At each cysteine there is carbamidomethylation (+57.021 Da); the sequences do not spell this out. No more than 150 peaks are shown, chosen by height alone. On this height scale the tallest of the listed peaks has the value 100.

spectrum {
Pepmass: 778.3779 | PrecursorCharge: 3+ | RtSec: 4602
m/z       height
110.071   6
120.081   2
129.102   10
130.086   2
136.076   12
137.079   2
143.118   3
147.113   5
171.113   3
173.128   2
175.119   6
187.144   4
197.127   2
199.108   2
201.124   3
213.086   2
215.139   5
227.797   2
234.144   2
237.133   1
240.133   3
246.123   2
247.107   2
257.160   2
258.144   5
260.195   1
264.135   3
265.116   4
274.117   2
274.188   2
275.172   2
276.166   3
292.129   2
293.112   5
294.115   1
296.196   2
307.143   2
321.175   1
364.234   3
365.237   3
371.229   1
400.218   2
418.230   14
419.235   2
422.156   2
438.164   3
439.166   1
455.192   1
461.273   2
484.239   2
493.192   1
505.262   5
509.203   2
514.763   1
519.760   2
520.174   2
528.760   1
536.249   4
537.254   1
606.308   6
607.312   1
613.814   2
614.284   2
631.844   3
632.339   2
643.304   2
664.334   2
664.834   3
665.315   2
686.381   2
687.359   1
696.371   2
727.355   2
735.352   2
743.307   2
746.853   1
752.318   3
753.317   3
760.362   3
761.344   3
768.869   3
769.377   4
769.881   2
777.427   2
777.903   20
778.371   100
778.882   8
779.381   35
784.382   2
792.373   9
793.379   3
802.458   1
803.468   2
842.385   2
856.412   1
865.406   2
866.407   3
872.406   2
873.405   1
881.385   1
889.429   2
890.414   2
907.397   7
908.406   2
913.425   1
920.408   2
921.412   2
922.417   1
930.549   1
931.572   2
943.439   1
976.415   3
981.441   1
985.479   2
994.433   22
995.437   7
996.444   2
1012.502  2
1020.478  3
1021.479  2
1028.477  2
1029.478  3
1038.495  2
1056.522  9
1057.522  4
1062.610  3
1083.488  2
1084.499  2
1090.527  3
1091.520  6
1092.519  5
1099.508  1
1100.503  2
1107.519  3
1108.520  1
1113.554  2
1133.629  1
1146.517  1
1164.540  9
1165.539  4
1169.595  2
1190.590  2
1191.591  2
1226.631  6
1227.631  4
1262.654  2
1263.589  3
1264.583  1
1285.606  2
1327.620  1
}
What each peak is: 147.11 = y1 +K | 234.14 = y2 +S | 321.18 = y3 +S | 418.23 = y4 +P | 505.26 = y5 +S | 606.31 = y6 +T | 735.35 = y7 +E | 792.37 = y8 +G | 907.40 = y9 +D | 994.43 = y10 +S | 1107.52 = y11 +I | 1164.54 = y12 +G | 215.14 = b2 +IT | 686.38 = b6 | 985.48 = b9 +PDS | 1056.52 = b10 +A | 528.76 = b10^2+ | 1169.60 = b11 +L | 1226.63 = b12 +G | 613.81 = b12^2+ | 129.10 = y1-H2O | 130.09 = y1-NH3 | 400.22 = y4-H2O | 976.42 = y10-H2O | 1146.52 = y12-H2O | 197.13 = b2-H2O | 296.20 = b3-H2O | 484.24 = b9-H2O^2+ | 519.76 = b10-H2O^2+ | 187.14 = a2 | 240.13 = int. GIS-H2O | 258.14 = int. GIS | 371.23 = int. LGIS | 419.24 = y4 isotope | 607.31 = y6 isotope | 793.38 = y8 isotope | 908.41 = y9 isotope | 995.44 = y10 isotope | 996.44 = y10 2nd isotope | 1057.52 = b10 isotope | 1108.52 = y11 isotope | 1165.54 = y12 isotope | 1227.63 = b12 isotope
Interpretation: ITVEKDPDSALGISDGETSPSSK (confidence 90%)
Modifications: none; Monoisotopic mass: 2332.1282 Da; Mass error: -7.0 ppm; Backbone bonds with an ion: 16 of 22; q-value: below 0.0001; Protein: Cordon-bleu protein-like 1 (Cobll1, Q3UMF0); Location: 533-555; Taxon: Mus musculus; Neutral mass: 2332.112 Da; Stretches of unproven order: I1-T2, V3-D6, P7-S9

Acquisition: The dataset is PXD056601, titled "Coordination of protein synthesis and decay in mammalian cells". The material is from Mus musculus. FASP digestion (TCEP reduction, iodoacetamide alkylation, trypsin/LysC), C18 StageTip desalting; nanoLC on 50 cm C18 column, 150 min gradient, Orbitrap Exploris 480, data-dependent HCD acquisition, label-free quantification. Proteins were subjected to digestion with trypsin. For these measurements the instrument was Orbitrap Exploris 480 and fragmentation was done by HCD.